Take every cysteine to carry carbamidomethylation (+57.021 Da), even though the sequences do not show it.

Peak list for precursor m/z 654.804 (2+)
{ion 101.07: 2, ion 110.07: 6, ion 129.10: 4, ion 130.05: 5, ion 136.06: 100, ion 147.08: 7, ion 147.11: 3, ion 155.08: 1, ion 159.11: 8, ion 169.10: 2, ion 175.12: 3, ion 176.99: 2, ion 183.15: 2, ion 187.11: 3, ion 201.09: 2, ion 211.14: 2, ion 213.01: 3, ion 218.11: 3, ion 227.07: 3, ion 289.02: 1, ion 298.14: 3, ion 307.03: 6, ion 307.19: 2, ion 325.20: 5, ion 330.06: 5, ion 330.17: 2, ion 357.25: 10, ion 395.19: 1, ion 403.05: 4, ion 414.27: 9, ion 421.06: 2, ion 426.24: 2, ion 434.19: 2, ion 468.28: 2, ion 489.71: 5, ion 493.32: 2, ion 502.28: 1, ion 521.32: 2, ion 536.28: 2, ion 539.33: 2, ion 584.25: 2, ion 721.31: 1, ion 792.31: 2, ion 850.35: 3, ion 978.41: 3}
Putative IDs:
1. SVEMHHEQLAQ (prob. 99%)
Elemental formula: C54H85N17O19S; Theoretical neutral mass: 1307.5928 Da; Cleavages seen: 7 of 10; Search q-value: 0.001; Protein match: Elongation factor 1-alpha (tef-1, Q01372); Termini: one end was not made by the enzyme; Order taken from the database: S1-V2, E3-H5
Annotated peaks: 101.07: Imm-Q, 110.07: Imm-H, 130.05: y1-NH3, 147.08: y1, 159.11: a2, 169.10: b2-H2O, 187.11: b2, 201.09: y2-NH3, 218.11: y2, 298.14: b3-H2O, 489.71: b8^2+, 584.25: b5, 721.31: b6, 850.35: b7, 978.41: b8

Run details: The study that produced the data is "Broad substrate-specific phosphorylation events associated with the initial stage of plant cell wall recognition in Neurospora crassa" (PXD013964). Source organism: Neurospora crassa. Protease used: trypsin. Which instrument? Q Exactive.